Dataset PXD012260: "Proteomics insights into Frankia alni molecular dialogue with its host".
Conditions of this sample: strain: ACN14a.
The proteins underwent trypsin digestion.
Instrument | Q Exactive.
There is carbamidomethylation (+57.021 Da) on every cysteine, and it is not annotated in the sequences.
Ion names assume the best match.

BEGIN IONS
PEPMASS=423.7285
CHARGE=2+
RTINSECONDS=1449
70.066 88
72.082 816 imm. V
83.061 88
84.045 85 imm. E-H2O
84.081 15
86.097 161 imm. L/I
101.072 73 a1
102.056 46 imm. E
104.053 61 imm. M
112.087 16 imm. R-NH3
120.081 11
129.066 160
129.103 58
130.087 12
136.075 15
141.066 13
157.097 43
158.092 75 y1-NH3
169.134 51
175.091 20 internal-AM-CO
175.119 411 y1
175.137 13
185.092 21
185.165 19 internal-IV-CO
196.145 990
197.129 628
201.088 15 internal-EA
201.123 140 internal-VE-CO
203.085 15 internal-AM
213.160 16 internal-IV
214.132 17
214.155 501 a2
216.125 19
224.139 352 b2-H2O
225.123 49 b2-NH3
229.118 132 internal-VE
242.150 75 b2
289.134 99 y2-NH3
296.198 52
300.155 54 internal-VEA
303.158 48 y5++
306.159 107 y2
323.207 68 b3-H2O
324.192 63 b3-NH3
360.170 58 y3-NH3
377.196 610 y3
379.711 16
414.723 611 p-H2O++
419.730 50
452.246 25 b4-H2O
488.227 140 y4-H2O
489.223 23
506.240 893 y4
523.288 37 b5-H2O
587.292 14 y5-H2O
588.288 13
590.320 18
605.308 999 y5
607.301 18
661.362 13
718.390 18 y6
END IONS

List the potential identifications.
QIVEAMR
Match confidence: confident

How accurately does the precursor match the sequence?
The mass error is -0.6 ppm, as the calculated m/z is 423.7287.

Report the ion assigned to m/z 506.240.
At m/z 506.240 the ion is y4, which denotes the last 4 residues (EAMR), charge 1+.

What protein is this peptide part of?
Cytochrome bc1 complex cytochrome c subunit (qcrC, Q0RFJ2), residues 228 to 234.